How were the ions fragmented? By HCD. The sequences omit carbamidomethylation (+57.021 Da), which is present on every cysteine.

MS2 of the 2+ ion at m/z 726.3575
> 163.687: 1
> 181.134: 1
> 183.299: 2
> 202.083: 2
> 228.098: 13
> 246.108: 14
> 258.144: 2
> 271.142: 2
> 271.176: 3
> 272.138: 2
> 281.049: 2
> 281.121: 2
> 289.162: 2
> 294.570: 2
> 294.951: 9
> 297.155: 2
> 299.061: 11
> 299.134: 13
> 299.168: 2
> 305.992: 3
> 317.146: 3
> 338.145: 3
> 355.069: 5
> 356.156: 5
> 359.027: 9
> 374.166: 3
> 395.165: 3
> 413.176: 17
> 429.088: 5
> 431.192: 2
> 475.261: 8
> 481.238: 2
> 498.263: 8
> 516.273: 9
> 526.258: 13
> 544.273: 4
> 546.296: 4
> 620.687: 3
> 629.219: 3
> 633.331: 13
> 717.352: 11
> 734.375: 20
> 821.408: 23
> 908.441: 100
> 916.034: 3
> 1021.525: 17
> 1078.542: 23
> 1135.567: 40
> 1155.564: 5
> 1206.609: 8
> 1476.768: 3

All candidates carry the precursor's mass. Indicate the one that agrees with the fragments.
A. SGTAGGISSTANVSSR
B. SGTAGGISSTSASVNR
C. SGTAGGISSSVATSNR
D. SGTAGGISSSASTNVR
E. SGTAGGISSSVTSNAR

SGTAGGISSTSASVNR (B).

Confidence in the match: confident
Explained peaks:
289.162	y_2+
475.261	y_4+
546.296	y_5+
633.331	y_6+
734.375	y_7+
821.408	y_8+
908.441	y_9+
1021.525	y_10+
1078.542	y_11+
1135.567	y_12+
1206.609	y_13+
246.108	b_3+
317.146	b_4+
374.166	b_5+
431.192	b_6+
544.273	b_7+
272.138	y_2-NH3+
228.098	b_3-H2O+
299.134	b_4-H2O+
356.156	b_5-H2O+
413.176	b_6-H2O+
526.258	b_7-H2O+
516.273	a_7+
717.352	precursor-H2O++
258.144	internal GIS